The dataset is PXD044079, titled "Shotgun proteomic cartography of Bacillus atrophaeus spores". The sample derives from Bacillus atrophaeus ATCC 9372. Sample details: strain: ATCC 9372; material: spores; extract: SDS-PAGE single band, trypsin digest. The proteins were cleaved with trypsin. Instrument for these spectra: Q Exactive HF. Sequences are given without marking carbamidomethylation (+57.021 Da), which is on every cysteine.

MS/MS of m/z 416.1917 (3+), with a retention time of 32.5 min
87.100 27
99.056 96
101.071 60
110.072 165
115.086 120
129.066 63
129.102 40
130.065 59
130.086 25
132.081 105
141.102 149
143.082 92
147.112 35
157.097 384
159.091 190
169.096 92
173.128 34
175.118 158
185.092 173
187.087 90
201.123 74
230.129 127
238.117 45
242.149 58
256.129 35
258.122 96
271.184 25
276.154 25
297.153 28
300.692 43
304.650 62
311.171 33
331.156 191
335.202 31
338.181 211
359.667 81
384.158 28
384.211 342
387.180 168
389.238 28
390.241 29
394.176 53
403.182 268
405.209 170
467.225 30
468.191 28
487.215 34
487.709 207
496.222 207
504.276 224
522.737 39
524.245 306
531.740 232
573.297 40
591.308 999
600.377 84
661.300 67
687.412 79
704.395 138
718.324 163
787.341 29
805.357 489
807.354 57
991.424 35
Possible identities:
- SPAWSGHGEYR (99%)
Mods: none; Calculated monoisotopic mass: 1245.5527 Da; Precursor mass error: +0.5 ppm; Bonds covered: 10 of 10; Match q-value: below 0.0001; Source protein: Bifunctional cytochrome P450/NADPH--P450 reductase (BATR1942_01195, A0ABN3Z921); Residues: 864-874; Protein's organism: Bacillus atrophaeus; Order not fixed by the main ion series: none
Assigned peaks:
87.100 27 ?
99.056 96 ?
101.071 60 ?
110.072 165 imm H
115.086 120 ?
129.066 63 ?
129.102 40 ?
130.065 59 ?
130.086 25 ?
132.081 105 ?
141.102 149 internal PA-CO
143.082 92 ?
147.112 35 ?
157.097 384 a(2)
159.091 190 imm W
169.096 92 internal PA
173.128 34 ?
175.118 158 y(1)
185.092 173 b(2)
187.087 90 ?
201.123 74 ?
230.129 127 internal AW-CO
238.117 45 b(3)-H2O
242.149 58 ?
256.129 35 b(3)
258.122 96 internal AW
271.184 25 ?
276.154 25 ?
297.153 28 ?
300.692 43 ?
304.650 62 ?
311.171 33 ?
331.156 191 y(5)++
335.202 31 ?
338.181 211 y(2)
359.667 81 y(6)++
384.158 28 ?
384.211 342 ?
387.180 168 y(10)+++
389.238 28 ?
390.241 29 ?
394.176 53 y(7)-H2O++
403.182 268 y(7)++
405.209 170 ?
467.225 30 y(3)
468.191 28 ?
487.215 34 y(8)-H2O++
487.709 207 y(8)-NH3++
496.222 207 y(8)++
504.276 224 ?
522.737 39 y(9)-H2O++
524.245 306 y(4)
531.740 232 y(9)++
573.297 40 ?
591.308 999 ?
600.377 84 ?
661.300 67 y(5)
687.412 79 ?
704.395 138 ?
718.324 163 y(6)
787.341 29 y(7)-H2O
805.357 489 y(7)
807.354 57 ?
991.424 35 ?